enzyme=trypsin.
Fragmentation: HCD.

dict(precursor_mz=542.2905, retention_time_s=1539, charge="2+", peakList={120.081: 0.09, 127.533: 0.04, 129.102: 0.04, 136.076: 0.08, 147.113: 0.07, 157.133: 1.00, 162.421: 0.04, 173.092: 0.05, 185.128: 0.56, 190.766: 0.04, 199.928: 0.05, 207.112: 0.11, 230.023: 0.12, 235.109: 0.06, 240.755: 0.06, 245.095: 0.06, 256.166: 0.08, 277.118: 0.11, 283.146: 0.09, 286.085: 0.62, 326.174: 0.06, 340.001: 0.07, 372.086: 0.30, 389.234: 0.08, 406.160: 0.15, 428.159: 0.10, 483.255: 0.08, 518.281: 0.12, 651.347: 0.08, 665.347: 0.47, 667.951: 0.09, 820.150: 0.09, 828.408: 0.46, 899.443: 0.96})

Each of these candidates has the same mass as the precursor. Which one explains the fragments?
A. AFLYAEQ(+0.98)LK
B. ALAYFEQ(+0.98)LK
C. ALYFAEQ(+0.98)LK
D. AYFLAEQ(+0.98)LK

B (ALAYFEQ(+0.98)LK).

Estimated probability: 99%
Marked peaks:
y1: 147.113
y3: 389.234
y4: 518.281
y5: 665.347
y6: 828.408
y7: 899.443
b2: 185.128
b3: 256.166
y1-H2O: 129.102
a2: 157.133
int(AY-CO): 207.112
int(AY): 235.109
int(FE): 277.118
int(FEQ(+0.98)): 406.160
Imm-F: 120.081
Imm-Y: 136.076